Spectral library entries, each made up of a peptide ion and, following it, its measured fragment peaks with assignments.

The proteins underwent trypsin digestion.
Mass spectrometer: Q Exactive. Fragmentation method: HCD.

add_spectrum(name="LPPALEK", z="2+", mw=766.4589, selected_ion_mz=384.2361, ms2={654.3829: (0.252, "y6"), 651.3213: 0.040, 557.3291: (0.703, "y5"), 548.2817: 0.090, 508.2766: (0.046, "int. PPALE"), 490.2975: 0.060, 460.2752: (0.107, "y4"), 451.2299: 0.059, 429.2375: 0.047, 411.2231: (0.134, "int. PALE"), 409.2316: 0.084, 389.2395: (0.103, "y3"), 367.0739: 0.048, 361.8137: 0.041, 359.2974: 0.036, 359.2415: 0.043, 349.1633: 0.053, 327.6945: (0.640, "y6 2+"), 324.9053: 0.038, 282.1803: (0.105, "int. PAL"), 279.1684: (0.147, "y5 2+"), 276.1545: (0.139, "y2"), 274.6447: 0.091, 272.1629: 0.049, 266.1483: (0.042, "int. PPA"), 253.9895: 0.067, 253.1299: 0.061, 243.1391: 0.035, 225.0424: 0.090, 216.0967: 0.048, 213.1234: 1.000, 211.1443: (0.195, "b2"), 207.8423: 0.079, 207.8204: 0.105, 207.1125: 0.055, 201.1222: 0.040, 186.1250: 0.042, 183.1492: (0.381, "a2"), 183.1122: 0.050, 175.1196: 0.147, 175.0865: 0.043, 173.1290: 0.056, 173.0919: 0.050, 171.0772: 0.040, 169.0970: 0.160, 167.0560: 0.052, 166.0870: 0.085, 157.1085: 0.045, 156.0768: 0.088, 147.1131: (0.183, "y1"), 145.0975: 0.059, 143.0816: 0.094, 141.1016: 0.065, 139.0868: 0.039, 138.0553: 0.083, 136.0759: 0.090, 130.0861: (0.117, "y1-NH3"), 129.1026: (0.463, "y1-H2O"), 126.0544: 0.040, 120.0809: 0.459, 116.0710: 0.106, 115.0873: 0.061, 111.7116: 0.037, 110.0717: 0.141})
Conf.: secure